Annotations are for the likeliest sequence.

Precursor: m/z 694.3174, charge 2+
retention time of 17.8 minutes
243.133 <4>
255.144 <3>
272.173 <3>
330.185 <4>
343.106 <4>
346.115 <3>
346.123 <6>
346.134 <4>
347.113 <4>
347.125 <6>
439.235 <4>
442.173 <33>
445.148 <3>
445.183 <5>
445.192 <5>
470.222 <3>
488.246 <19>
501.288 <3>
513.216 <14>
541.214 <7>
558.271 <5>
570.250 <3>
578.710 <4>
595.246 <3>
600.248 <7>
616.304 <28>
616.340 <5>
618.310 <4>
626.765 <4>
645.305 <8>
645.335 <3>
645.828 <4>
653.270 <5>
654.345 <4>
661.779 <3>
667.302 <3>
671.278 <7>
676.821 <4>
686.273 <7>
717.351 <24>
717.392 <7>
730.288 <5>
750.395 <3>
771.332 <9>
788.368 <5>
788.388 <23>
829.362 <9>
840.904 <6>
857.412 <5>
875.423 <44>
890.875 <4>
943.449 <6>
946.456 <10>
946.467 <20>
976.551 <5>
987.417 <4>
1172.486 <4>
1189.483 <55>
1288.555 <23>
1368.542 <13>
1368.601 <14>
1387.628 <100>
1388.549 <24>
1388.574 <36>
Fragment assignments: 272.17 = y2, 488.25 = y4, 616.30 = y6, 717.35 = y7, 788.39 = y8, 875.42 = y9, 946.46 = y10, 1189.48 = y11, 595.25 = y11++, 1288.56 = y12, 442.17 = b3, 513.22 = b4, 600.25 = b5, 671.28 = b6, 987.42 = b10, 255.14 = y2-NH3, 857.41 = y9-H2O, 653.27 = b6-H2O, 1387.63 = prec, 343.11 = int(VY[+79.9663])
Leading candidate: VVY[+79.9663]ASATGASEPR - secure, 99%
Elemental formula: C56H91N16O23P
Explained intensity: 58%

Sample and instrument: organism=Homo sapiens. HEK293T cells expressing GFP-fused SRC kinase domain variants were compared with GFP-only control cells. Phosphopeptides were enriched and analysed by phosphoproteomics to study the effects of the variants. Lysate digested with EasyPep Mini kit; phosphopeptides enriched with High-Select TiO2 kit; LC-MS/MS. enzyme=trypsin.